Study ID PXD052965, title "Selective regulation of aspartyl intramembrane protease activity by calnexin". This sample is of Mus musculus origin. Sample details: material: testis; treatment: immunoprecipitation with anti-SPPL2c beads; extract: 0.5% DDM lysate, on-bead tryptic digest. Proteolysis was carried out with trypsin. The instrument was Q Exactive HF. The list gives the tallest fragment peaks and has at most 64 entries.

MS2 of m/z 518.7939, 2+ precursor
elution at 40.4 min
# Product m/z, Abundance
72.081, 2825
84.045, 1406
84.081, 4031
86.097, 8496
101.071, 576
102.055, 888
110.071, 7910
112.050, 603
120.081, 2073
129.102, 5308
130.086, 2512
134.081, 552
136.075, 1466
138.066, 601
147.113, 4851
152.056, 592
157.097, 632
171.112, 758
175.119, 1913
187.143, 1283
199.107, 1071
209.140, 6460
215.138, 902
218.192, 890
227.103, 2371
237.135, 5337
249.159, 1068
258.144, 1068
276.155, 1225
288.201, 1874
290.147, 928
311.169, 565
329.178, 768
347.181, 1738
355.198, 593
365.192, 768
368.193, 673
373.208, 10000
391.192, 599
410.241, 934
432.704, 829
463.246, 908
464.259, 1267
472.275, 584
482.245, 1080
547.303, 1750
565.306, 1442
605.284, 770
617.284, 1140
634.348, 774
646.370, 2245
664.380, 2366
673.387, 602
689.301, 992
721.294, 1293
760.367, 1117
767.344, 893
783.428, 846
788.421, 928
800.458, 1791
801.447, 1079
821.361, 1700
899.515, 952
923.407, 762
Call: AYREKIEK [0.85]; alternatively TISAYKTPR [0.10]
Another sequence also explains some of the peaks.
Modified residues: none | Calculated monoisotopic mass: 1035.5713 Da | Intensity explained: 37% | Cleavages seen: 3 of 7 | Order not shown by the fragments: A1-R3, E4-I6
Assigned peaks, assuming the first: imm. E-H2O at 84.045; imm. K-NH3 at 84.081; imm. L/I at 86.097; imm. E at 102.055; y1-H2O at 129.102; y1-NH3 at 130.086; imm. Y at 136.075; y1 at 147.113; y2-H2O at 258.144; y2 at 276.155; b3-H2O at 373.208; y5 at 646.370